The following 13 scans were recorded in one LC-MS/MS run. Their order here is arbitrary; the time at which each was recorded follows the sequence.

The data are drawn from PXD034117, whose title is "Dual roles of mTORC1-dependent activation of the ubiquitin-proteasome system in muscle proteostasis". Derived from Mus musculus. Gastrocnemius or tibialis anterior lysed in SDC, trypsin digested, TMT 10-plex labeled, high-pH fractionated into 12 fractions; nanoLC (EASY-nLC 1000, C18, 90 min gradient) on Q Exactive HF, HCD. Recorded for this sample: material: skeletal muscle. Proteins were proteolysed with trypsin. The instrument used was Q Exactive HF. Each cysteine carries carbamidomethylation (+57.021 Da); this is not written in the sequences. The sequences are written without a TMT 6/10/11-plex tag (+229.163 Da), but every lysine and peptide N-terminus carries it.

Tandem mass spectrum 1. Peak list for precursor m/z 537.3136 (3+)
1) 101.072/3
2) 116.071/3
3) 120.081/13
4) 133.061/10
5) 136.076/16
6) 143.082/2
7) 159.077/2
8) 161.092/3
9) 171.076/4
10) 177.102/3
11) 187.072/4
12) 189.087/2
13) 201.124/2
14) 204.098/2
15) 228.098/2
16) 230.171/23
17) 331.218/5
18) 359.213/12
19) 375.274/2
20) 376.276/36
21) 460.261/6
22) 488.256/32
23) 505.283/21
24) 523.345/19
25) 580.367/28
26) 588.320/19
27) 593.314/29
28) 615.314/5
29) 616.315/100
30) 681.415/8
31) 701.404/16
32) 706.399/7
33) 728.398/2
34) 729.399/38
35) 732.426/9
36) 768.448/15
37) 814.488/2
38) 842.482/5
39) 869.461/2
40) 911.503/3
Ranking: {"EEQLLSTGFK": "99%"}
Ion assignments: 616.315 is b3, 729.399 is b4, 376.276 is y1, 488.256 is b2, 580.367 is y3, 230.171 is whole tag, 523.345 is y2, 588.320 is a3, 701.404 is a4, 768.448 is y5, 120.081 is F immonium, 359.213 is b1, 681.415 is y4, 460.261 is a2, 331.218 is a1, 842.482 is b5, 171.076 is internal-ST-H2O, 101.072 is Q immonium, 911.503 is b6-H2O, 161.092 is internal-ST-CO, 814.488 is a5, 159.077 is internal-TG, 189.087 is internal-ST, 201.124 is internal-LS
RT: 60.1 min

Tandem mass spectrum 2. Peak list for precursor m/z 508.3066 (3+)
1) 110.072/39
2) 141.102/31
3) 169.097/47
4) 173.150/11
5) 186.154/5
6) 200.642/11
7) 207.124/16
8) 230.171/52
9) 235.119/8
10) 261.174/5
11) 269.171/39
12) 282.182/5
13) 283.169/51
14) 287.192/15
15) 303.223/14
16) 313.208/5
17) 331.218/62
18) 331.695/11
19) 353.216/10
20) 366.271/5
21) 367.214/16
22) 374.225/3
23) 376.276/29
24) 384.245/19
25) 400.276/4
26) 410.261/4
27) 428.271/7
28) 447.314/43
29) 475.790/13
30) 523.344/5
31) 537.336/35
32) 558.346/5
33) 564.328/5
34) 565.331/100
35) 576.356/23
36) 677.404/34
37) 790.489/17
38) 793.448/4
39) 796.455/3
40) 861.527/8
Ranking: {"TPHPALTEAK": "99%"}
Ion assignments: 565.331 is b3, 331.218 is b1, 230.171 is whole tag, 283.169 is b3^2+, 169.097 is internal-PA, 447.314 is y2, 110.072 is H immonium, 537.336 is a3, 677.404 is y4, 141.102 is internal-PA-CO, 376.276 is y1, 576.356 is y3, 790.489 is y5, 207.124 is internal-PH-CO, 367.214 is b5^2+, 303.223 is a1, 331.695 is b4^2+, 235.119 is internal-PH, 861.527 is y6, 428.271 is b2, 558.346 is y3-H2O, 282.182 is internal-PAL, 400.276 is a2, 410.261 is b2-H2O
RT: 29.6 min

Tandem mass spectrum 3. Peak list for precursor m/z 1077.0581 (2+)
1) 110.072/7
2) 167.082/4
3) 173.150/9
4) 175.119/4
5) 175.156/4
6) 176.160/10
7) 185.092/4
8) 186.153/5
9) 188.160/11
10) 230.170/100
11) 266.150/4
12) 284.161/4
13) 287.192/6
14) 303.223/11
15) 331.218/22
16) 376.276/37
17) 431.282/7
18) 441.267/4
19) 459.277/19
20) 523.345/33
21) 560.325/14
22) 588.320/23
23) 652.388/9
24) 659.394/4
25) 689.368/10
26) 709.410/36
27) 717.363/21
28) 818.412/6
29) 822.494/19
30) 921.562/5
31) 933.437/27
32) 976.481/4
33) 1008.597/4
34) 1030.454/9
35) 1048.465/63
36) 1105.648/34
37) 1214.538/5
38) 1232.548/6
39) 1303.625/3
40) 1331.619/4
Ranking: {"TQEETDDPSVIGEFK": "99%"}
Ion assignments: 230.170 is whole tag, 1048.465 is b7, 376.276 is y1, 709.410 is y4, 1105.648 is y8, 523.345 is y2, 933.437 is b6, 588.320 is b3, 331.218 is b1, 717.363 is b4, 822.494 is y5, 459.277 is b2, 560.325 is a3, 303.223 is a1, 689.368 is a4, 1030.454 is b7-H2O, 652.388 is y3, 431.282 is a2, 818.412 is b5, 1232.548 is b9, 921.562 is y6, 1214.538 is b9-H2O, 441.267 is b2-H2O, 185.092 is internal-PS, 284.161 is internal-PSV, 266.150 is internal-PSV-H2O, 167.082 is internal-PS-H2O, 1008.597 is y7, 1331.619 is b10, 1303.625 is a10
RT: 58.3 min

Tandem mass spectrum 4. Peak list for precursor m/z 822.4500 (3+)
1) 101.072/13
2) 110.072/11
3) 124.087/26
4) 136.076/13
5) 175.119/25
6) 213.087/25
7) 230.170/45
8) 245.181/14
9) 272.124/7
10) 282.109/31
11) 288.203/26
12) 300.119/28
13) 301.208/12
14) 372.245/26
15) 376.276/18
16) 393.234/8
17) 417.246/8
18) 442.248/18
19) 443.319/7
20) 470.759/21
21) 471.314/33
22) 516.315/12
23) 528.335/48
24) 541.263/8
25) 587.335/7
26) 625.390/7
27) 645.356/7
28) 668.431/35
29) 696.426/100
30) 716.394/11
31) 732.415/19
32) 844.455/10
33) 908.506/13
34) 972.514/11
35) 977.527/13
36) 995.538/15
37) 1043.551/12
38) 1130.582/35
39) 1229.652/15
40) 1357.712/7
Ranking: {"AAVGPAPDSLQVSAQQAEVELR": "99%"}
Ion assignments: 696.426 is b6, 528.335 is b4, 230.170 is whole tag, 668.431 is a6, 1130.582 is y10, 471.314 is b3, 282.109 is internal-PDS-H2O, 300.119 is internal-PDS, 372.245 is b2, 288.203 is y2, 175.119 is y1, 213.087 is internal-PD, 995.538 is b9, 1229.652 is y11, 977.527 is b9-H2O, 101.072 is Q immonium, 908.506 is b8, 516.315 is y4, 301.208 is b1, 1043.551 is y9, 972.514 is y8, 716.394 is y6, 844.455 is y7, 417.246 is y3, 541.263 is internal-PDSLQ, 443.319 is a3, 645.356 is y5, 625.390 is b5, 1357.712 is y12
RT: 61.9 min

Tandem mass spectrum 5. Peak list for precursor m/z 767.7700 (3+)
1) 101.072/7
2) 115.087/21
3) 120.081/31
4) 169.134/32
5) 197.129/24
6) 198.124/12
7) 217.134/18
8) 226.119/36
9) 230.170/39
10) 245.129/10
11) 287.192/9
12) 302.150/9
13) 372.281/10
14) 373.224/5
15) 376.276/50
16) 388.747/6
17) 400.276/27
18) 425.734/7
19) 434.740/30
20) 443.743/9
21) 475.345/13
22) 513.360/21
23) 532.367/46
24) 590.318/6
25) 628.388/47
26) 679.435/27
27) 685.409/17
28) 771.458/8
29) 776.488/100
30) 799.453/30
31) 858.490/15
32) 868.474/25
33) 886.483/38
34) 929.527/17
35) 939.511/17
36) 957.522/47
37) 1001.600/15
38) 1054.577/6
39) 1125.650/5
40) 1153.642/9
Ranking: {"GILDGNSAPVFPQPFGVK": "90%"}
Ion assignments: 776.488 is y5, 376.276 is y1, 628.388 is b4, 957.522 is b8, 532.367 is y3, 230.170 is whole tag, 886.483 is b7, 226.119 is internal-PQ, 169.134 is internal-PV-CO, 120.081 is F immonium, 799.453 is b6, 679.435 is y4, 400.276 is b2, 868.474 is b7-H2O, 197.129 is internal-PV, 513.360 is b3, 217.134 is internal-FP-CO, 929.527 is a8, 685.409 is b5, 939.511 is b8-H2O, 1001.600 is y7, 858.490 is a7, 475.345 is y2, 198.124 is internal-PQ-CO, 372.281 is a2, 245.129 is internal-FP, 287.192 is b1, 1153.642 is b10, 302.150 is internal-PFG, 771.458 is a6, 101.072 is Q immonium, 388.747 is y5^2+, 1054.577 is b9, 1125.650 is a10
RT: 83.0 min

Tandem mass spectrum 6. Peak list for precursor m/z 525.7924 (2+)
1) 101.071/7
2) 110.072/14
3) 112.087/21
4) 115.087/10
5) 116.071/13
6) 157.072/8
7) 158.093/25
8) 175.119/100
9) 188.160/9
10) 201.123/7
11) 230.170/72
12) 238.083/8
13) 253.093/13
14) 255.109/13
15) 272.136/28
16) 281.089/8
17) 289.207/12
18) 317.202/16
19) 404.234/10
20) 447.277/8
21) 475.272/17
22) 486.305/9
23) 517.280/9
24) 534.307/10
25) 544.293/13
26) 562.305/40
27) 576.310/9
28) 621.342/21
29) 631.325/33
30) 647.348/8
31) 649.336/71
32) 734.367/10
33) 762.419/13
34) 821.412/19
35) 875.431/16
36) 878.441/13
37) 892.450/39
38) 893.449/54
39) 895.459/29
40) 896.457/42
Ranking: {"SSASSLNR": "99%"}
Ion assignments: 175.119 is y1, 230.170 is whole tag, 649.336 is b5, 562.305 is b4, 631.325 is b5-H2O, 272.136 is y2-NH3, 158.093 is y1-NH3, 621.342 is a5, 112.087 is R-NH3 immonium, 475.272 is b3, 317.202 is b1, 762.419 is b6, 544.293 is b4-H2O, 289.207 is a1, 404.234 is b2, 534.307 is a4, 517.280 is parent-NH3^2+, 576.310 is y5, 647.348 is y6, 447.277 is a3, 201.123 is internal-SL
RT: 19.8 min

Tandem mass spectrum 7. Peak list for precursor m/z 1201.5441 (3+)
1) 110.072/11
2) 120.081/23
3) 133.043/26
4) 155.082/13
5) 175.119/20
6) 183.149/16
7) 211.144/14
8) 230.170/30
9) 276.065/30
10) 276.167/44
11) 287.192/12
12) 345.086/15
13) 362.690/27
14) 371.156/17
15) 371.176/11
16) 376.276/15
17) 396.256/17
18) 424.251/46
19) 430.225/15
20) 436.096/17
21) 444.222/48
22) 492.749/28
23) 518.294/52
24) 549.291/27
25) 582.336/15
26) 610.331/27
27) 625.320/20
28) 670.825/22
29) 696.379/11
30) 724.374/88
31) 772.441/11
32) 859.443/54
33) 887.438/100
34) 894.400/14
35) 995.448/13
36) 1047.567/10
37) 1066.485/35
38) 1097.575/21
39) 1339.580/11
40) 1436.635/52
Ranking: {"GHWNYPLCTLCDCFLPGTDATTCDLETR": "99%"}
Ion assignments: 887.438 is b5, 724.374 is b4, 859.443 is a5, 518.294 is y4, 1436.635 is y13, 444.222 is b5^2+, 424.251 is b2, 276.167 is y2, 1066.485 is y9, 230.170 is whole tag, 276.065 is internal-CD, 492.749 is b6^2+, 610.331 is b3, 362.690 is b4^2+, 549.291 is b7^2+, 133.043 is C(cam) immonium, 120.081 is F immonium, 670.825 is b9-H2O^2+, 1097.575 is b7, 175.119 is y1, 436.096 is internal-CDC, 371.156 is internal-PGTD, 396.256 is a2, 183.149 is internal-PL-CO, 582.336 is a3, 211.144 is internal-PL, 894.400 is y7, 995.448 is y8, 155.082 is internal-PG, 287.192 is b1, 371.176 is internal-PLC, 1339.580 is y12, 696.379 is a4, 110.072 is H immonium
RT: 81.5 min

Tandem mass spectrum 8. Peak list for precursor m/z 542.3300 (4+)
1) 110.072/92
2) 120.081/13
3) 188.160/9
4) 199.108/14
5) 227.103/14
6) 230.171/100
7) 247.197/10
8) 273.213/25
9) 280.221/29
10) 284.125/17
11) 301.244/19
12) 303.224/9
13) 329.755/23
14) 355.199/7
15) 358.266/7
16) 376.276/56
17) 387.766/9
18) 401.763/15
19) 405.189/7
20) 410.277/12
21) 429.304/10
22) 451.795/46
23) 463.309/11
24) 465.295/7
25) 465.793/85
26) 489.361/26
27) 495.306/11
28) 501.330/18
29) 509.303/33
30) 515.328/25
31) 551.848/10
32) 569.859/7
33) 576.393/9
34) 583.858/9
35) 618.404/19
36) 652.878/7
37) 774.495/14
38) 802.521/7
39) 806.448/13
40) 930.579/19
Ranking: {"KSGAQVHPEGVELK": "99%"}
Ion assignments: 230.171 is whole tag, 110.072 is H immonium, 465.793 is b5^2+, 376.276 is y1, 489.361 is y2, 515.328 is b6^2+, 618.404 is y3, 930.579 is b5, 284.125 is internal-PEG, 401.763 is b4^2+, 774.495 is y5, 199.108 is internal-PE-CO, 227.103 is internal-PE, 583.858 is b7^2+, 358.266 is y1-H2O, 802.521 is b4
RT: 32.9 min

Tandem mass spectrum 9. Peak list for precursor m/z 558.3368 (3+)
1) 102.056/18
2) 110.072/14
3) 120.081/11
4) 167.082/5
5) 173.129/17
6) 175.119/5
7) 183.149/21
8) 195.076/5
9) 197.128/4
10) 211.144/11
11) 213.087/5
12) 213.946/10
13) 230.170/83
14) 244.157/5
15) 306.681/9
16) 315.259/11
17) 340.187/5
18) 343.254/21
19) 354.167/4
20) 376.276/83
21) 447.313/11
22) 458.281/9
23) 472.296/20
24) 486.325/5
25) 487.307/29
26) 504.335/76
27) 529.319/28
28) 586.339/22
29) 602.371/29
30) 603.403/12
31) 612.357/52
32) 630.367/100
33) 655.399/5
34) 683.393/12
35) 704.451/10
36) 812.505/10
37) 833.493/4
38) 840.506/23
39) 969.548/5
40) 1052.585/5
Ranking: {"IEGTPLETVQK": "99%"}
Ion assignments: 630.367 is b4, 230.170 is whole tag, 376.276 is y1, 504.335 is y2, 612.357 is b4-H2O, 487.307 is y2-NH3, 602.371 is a4, 529.319 is b3, 840.506 is b6, 183.149 is internal-PL-CO, 343.254 is b1, 472.296 is b2, 102.056 is E immonium, 603.403 is y3, 211.144 is internal-PL, 315.259 is a1, 812.505 is a6, 704.451 is y4, 1052.585 is b8-H2O, 340.187 is internal-PLE, 969.548 is b7, 244.157 is y2-NH3^2+, 486.325 is y2-H2O, 833.493 is y5
RT: 56.7 min

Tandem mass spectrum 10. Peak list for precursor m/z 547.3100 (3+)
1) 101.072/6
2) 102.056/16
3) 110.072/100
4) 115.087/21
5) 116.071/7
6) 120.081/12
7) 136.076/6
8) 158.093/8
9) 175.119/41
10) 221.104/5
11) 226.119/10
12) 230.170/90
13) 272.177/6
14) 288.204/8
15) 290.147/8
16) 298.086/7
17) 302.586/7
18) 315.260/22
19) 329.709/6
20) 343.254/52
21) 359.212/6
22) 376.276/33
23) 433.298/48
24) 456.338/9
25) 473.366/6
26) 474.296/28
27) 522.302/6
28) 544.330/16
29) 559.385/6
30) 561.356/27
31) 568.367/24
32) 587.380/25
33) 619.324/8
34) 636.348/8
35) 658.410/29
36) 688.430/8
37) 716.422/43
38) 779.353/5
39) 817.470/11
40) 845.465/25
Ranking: {"IMLEEHPQGK": "90%"}
Ion assignments: 110.072 is H immonium, 230.170 is whole tag, 343.254 is b1, 433.298 is y2, 716.422 is b4, 376.276 is y1, 658.410 is y4, 474.296 is b2, 561.356 is y3, 587.380 is b3, 845.465 is b5, 315.260 is a1, 544.330 is y3-NH3, 102.056 is E immonium, 817.470 is a5, 226.119 is internal-PQ, 688.430 is a4, 101.072 is Q immonium, 559.385 is a3, 329.709 is y4^2+
RT: 39.7 min

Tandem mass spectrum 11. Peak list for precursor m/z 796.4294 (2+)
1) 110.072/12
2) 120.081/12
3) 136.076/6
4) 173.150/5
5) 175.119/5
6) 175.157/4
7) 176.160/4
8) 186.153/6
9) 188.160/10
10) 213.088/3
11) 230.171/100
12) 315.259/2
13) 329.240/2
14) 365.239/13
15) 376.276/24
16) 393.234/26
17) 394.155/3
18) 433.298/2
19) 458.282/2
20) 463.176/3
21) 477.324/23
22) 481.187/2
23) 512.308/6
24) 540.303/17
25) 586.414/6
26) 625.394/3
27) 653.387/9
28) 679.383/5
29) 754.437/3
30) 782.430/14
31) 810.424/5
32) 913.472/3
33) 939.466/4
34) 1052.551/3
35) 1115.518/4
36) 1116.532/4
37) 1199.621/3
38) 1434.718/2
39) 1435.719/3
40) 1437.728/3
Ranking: {"YFLEMSDTK": "99%"}
Ion assignments: 230.171 is whole tag, 393.234 is b1, 376.276 is y1, 477.324 is y2, 540.303 is b2, 782.430 is b4, 365.239 is a1, 120.081 is F immonium, 653.387 is b3, 512.308 is a2, 136.076 is Y immonium, 679.383 is y4, 810.424 is y5, 939.466 is y6, 625.394 is a3, 754.437 is a4, 913.472 is b5, 1199.621 is y8, 1052.551 is y7
RT: 66.8 min

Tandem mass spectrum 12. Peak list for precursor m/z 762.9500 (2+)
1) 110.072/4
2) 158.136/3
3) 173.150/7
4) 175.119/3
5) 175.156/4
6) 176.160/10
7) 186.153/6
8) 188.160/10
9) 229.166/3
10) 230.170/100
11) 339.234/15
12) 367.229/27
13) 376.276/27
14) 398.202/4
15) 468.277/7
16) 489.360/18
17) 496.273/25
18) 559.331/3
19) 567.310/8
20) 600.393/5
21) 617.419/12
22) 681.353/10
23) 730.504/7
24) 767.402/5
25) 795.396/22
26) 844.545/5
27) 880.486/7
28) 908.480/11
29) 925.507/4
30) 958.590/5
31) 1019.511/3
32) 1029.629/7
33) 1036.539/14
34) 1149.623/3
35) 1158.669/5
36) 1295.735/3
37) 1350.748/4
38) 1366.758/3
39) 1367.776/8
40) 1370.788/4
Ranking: {"HEANNLQLK": "99%"}
Ion assignments: 230.170 is whole tag, 376.276 is y1, 367.229 is b1, 496.273 is b2, 795.396 is b5, 489.360 is y2, 339.234 is a1, 1036.539 is b7, 617.419 is y3, 908.480 is b6, 681.353 is b4, 567.310 is b3, 1029.629 is y7, 730.504 is y4, 880.486 is a6, 468.277 is a2, 1158.669 is y8, 844.545 is y5, 600.393 is y3-NH3, 958.590 is y6, 767.402 is a5, 110.072 is H immonium, 398.202 is b5^2+, 1149.623 is b8, 1019.511 is b7-NH3
RT: 27.9 min

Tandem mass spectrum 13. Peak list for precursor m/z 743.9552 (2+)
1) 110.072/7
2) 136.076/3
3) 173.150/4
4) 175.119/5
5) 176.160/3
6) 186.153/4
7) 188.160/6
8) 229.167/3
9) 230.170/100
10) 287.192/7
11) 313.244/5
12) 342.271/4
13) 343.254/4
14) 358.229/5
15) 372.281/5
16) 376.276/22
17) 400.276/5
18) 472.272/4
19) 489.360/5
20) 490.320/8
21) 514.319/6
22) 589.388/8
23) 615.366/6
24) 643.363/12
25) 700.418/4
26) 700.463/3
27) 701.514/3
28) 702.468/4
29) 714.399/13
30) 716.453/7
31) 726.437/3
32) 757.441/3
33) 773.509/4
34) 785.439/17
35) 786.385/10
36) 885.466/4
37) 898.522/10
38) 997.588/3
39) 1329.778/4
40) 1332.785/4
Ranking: {"GLNEAAIVNK": "99%"}
Ion assignments: 230.170 is whole tag, 376.276 is y1, 785.439 is b6, 714.399 is b5, 643.363 is b4, 898.522 is b7, 490.320 is y2, 589.388 is y3, 287.192 is b1, 514.319 is b3, 615.366 is a4, 400.276 is b2, 372.281 is a2, 702.468 is y4, 773.509 is y5, 997.588 is b8, 757.441 is a6
RT: 51.7 min